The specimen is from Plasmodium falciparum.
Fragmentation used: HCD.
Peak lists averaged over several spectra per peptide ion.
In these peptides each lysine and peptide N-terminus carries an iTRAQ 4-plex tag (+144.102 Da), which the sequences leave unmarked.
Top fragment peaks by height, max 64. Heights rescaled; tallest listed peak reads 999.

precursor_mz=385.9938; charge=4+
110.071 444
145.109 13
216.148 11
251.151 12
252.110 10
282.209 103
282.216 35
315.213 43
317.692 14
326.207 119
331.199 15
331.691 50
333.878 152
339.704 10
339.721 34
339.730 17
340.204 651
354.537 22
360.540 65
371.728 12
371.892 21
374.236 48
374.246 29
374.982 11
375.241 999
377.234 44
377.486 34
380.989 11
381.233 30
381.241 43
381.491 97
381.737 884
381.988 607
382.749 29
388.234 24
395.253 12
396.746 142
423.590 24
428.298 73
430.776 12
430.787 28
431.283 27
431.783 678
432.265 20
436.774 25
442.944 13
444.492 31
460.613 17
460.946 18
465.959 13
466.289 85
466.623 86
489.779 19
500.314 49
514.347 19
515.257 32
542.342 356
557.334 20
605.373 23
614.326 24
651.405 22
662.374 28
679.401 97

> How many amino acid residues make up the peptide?
Its length is 10 residues.

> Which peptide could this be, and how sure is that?
AVINHLADKK
Estimated probability: 99%

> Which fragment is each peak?
375.241 = y4++, 381.737 = p-NH3++++, 431.783 = y5++, 340.204 = b5++, 381.988 = p-NH3++++ 13C, 110.071 = imm(H), 542.342 = b4, 333.878 = y6+++, 396.746 = b6++, 282.209 = y2++, 679.401 = b5, 381.491 = p-H2O++++, 428.298 = b3, 331.691 = b5-NH3++, 500.314 = y6++, 315.213 = b2, 339.721 = y3++, 662.374 = b5-NH3, 388.234 = b6-NH3++, 651.405 = a5, 371.892 = y7+++, 557.334 = y7++, 432.265 = b7++, 489.779 = b8++, 514.347 = a4, 331.199 = b5-H2O++, 145.109 = cleaved tag, 251.151 = internal-HL, 216.148 = b1, 252.110 = internal-NH